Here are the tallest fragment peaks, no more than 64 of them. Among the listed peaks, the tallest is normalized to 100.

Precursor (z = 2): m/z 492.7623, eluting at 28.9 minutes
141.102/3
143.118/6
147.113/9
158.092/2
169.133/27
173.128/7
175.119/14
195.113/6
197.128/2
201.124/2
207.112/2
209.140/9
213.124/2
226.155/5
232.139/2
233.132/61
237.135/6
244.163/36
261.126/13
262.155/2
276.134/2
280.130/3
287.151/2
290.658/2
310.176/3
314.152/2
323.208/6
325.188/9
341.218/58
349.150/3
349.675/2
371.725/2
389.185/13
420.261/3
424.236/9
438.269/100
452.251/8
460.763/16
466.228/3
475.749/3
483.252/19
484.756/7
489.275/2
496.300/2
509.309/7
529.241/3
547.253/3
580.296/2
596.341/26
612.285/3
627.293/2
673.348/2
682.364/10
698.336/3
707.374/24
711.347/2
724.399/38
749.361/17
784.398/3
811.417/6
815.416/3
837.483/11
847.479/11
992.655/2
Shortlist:
1. M(+15.99)LQSAPPPK (0.99)
Elemental formula: C43H73N11O13S
Calculated monoisotopic mass: 983.5110 Da
Error: -1.0 ppm
Explained intensity: 69%
Bonds covered: 8 of 8
Precursor neutral mass: 983.510 Da
Identified fragments: 147.113 -> y(1), 244.163 -> y(2), 341.218 -> y(3), 438.269 -> y(4), 509.309 -> y(5), 596.341 -> y(6), 724.399 -> y(7), 837.483 -> y(8), 261.126 -> b(2), 389.185 -> b(3), 547.253 -> b(5), 226.155 -> y(2)-H2O, 323.208 -> y(3)-H2O, 420.261 -> y(4)-H2O, 707.374 -> y(7)-NH3, 197.128 -> b(2)-CH4SO, 325.188 -> b(3)-CH4SO, 483.252 -> b(5)-CH4SO, 529.241 -> b(5)-H2O, 233.132 -> a(2), 460.763 -> p-CH4SO²⁺, 195.113 -> int PP

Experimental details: Biological source: Arabidopsis thaliana. The peptides come from proteins digested with trypsin.